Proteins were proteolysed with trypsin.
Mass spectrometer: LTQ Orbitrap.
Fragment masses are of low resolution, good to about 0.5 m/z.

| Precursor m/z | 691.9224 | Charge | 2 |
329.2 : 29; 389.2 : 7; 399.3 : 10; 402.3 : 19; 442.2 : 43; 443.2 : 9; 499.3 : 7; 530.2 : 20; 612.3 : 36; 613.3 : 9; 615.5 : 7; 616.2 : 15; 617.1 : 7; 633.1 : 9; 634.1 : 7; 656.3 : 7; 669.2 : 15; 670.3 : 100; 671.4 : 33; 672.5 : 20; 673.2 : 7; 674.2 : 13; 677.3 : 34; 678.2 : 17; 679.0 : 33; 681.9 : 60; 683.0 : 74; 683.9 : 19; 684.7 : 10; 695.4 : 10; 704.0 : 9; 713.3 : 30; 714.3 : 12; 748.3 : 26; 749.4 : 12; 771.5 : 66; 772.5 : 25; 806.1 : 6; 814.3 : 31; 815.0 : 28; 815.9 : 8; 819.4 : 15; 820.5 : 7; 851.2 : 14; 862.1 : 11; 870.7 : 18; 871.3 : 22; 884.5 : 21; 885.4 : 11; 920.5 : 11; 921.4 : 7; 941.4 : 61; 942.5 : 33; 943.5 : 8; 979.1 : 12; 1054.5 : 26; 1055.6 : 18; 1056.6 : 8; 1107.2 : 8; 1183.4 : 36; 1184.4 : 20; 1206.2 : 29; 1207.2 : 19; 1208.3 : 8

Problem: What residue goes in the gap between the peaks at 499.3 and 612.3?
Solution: Spacing 113.0 -> leucine or isoleucine (L/I), residue mass 113.1.

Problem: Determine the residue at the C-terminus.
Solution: The residue is arginine (R).

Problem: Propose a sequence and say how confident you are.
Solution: {"AKELGLTPLATIR": "99%"}

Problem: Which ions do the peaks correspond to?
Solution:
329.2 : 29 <b3>; 389.2 : 7 <y3>; 399.3 : 10 <none>; 402.3 : 19 <none>; 442.2 : 43 <b4>; 443.2 : 9 <b4 M+1>; 499.3 : 7 <b5>; 530.2 : 20 <none>; 612.3 : 36 <b6>; 613.3 : 9 <b6 M+1>; 615.5 : 7 <none>; 616.2 : 15 <none>; 617.1 : 7 <none>; 633.1 : 9 <none>; 634.1 : 7 <none>; 656.3 : 7 <y12^2>; 669.2 : 15 <none>; 670.3 : 100 <y6>; 671.4 : 33 <y6 M+1>; 672.5 : 20 <none>; 673.2 : 7 <none>; 674.2 : 13 <none>; 677.3 : 34 <none>; 678.2 : 17 <none>; 679.0 : 33 <none>; 681.9 : 60 <none>; 683.0 : 74 <precursor-H2O^2>; 683.9 : 19 <none>; 684.7 : 10 <none>; 695.4 : 10 <b7-H2O>; 704.0 : 9 <none>; 713.3 : 30 <b7>; 714.3 : 12 <b7 M+1>; 748.3 : 26 <none>; 749.4 : 12 <none>; 771.5 : 66 <y7>; 772.5 : 25 <y7 M+1>; 806.1 : 6 <none>; 814.3 : 31 <none>; 815.0 : 28 <none>; 815.9 : 8 <none>; 819.4 : 15 <none>; 820.5 : 7 <none>; 851.2 : 14 <none>; 862.1 : 11 <none>; 870.7 : 18 <none>; 871.3 : 22 <none>; 884.5 : 21 <y8>; 885.4 : 11 <y8 M+1>; 920.5 : 11 <none>; 921.4 : 7 <none>; 941.4 : 61 <y9>; 942.5 : 33 <y9 M+1>; 943.5 : 8 <none>; 979.1 : 12 <none>; 1054.5 : 26 <y10>; 1055.6 : 18 <y10 M+1>; 1056.6 : 8 <none>; 1107.2 : 8 <none>; 1183.4 : 36 <y11>; 1184.4 : 20 <y11 M+1>; 1206.2 : 29 <none>; 1207.2 : 19 <none>; 1208.3 : 8 <none>

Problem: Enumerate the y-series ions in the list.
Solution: y3, y6, y7, y8, y9, y10, y11 and y12.

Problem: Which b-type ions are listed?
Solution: b3, b4, b5, b6 and b7.

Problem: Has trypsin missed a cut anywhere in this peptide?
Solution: 1 in total, after K2.

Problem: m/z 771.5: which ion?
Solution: At m/z 771.5: y7, corresponding to the last 7 residues (TPLATIR), charge 1+.